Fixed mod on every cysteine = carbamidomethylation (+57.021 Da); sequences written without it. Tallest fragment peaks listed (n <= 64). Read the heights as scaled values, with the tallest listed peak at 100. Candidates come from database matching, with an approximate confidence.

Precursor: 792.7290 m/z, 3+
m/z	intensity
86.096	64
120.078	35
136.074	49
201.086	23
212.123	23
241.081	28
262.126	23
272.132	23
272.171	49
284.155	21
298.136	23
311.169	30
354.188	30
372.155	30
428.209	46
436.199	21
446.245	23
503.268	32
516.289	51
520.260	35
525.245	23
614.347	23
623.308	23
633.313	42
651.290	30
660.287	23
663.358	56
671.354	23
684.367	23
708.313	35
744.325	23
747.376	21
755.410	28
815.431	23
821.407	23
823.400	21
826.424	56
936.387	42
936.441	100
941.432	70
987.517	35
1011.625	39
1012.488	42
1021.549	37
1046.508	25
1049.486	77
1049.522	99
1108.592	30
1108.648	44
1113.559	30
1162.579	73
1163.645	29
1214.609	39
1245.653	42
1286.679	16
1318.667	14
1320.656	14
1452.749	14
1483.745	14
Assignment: (pyro)-QGTFPHGIDILTTADYFAVGNR
Posterior probability: 0.90
Alternatives: none in contention
Mods: cyclisation to pyroglutamate on the N-terminus | Molecular formula: C108H158N28O33 | Monoisotopic mass: 2375.1546 Da | Explained intensity: 29% | Bonds covered: 9 of 21 | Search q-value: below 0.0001 | Organism: Homo sapiens | Measured neutral mass: 2375.165 Da | Stretches of unproven order: Q1-H6, D9-I10, A14-D15, A18-R22
Fragment assignments:
| m/z | ion |
|---|---|
| 516.289 | y(5) |
| 663.358 | y(6) |
| 826.424 | y(7) |
| 1012.488 | y(9) |
| 651.290 | b(6) |
| 708.313 | b(7) |
| 821.407 | b(8) |
| 1049.522 | b(10) |
| 1162.579 | b(11) |
| 272.132 | y(2)-NH3 |
| 86.096 | imm L/I |
| 136.074 | imm Y |

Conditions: The sample originates from Homo sapiens. Shotgun proteome profiling of a human induced pluripotent stem cell line using a long monolithic silica C18 column without prefractionation. Replicate injections were measured to build a protein database; no experimental comparison is designed. Experimental condition: material: induced pluripotent stem cells; strain: 32R1-P32. Proteins were digested with trypsin. The instrument in this experiment was TripleTOF 5600.